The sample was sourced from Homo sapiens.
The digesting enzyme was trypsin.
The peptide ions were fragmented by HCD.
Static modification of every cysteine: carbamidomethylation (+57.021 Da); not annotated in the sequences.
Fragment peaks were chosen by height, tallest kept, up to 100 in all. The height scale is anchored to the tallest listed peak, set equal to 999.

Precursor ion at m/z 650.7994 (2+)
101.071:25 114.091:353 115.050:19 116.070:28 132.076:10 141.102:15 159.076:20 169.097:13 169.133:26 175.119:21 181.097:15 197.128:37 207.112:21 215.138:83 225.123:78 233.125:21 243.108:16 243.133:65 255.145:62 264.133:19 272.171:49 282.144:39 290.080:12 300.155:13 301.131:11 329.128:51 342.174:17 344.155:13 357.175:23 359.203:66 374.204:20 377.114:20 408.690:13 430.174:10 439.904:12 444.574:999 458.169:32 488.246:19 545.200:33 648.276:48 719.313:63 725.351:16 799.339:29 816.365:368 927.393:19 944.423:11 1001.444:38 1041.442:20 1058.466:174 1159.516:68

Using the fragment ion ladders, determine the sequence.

Given a precursor m/z of 650.7994 and a charge of 2+, the neutral mass equals 1299.584 Da.

In the y series, reading runs from the C-terminus and begins at water plus a proton (19.018):
y1 175.119: +156.101 = R
y2 272.171: +97.052 = P
y3 359.203: +87.032 = S
y4 488.246: +129.043 = E
y5 648.276: +160.030 = C(+57.02)
y6 719.313: +71.037 = A
y7 816.365: +97.052 = P
y8 944.423: +128.058 = Q
y9 1001.444: +57.021 = G
y10 1058.466: +57.022 = G
y11 1159.516: +101.050 = T
From the last y ion up to MH+: 141.08 = V with the terminal +42.01

Take a proton (1.007) as the start and read the b series from the N-terminus:
b2 243.133: +242.126 = perhaps E + L/I, or K + N (order unknown)
b3 300.155: +57.022 = G
b4 357.175: +57.020 = G

This spectrum was matched to (ac)-VTGGQPACESPR, which has a computed mass of 1299.588 Da.

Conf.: secure, 99%
Matched peaks:
Imm-Q 101.07
a1+ 114.09
int GG 115.05
int PA-CO 141.10
int TG 159.08
int PA 169.10
y1+ 175.12
a2+ 215.14
b2-H2O+ 225.12
int GGQ 243.11
b2+ 243.13
y2-NH3+ 255.15
y2+ 272.17
b3-H2O+ 282.14
int CE 290.08
b3+ 300.16
int PAC 329.13
y3-NH3+ 342.17
int TGGQ 344.16
b4+ 357.18
y3+ 359.20
int CES 377.11
y7++ 408.69
int PACE 458.17
y4+ 488.25
int PACES 545.20
y5+ 648.28
y6+ 719.31
y7-NH3+ 799.34
y7+ 816.37
y8-NH3+ 927.39
y8+ 944.42
y9+ 1001.44
y10-NH3+ 1041.44
y10+ 1058.47
y11+ 1159.52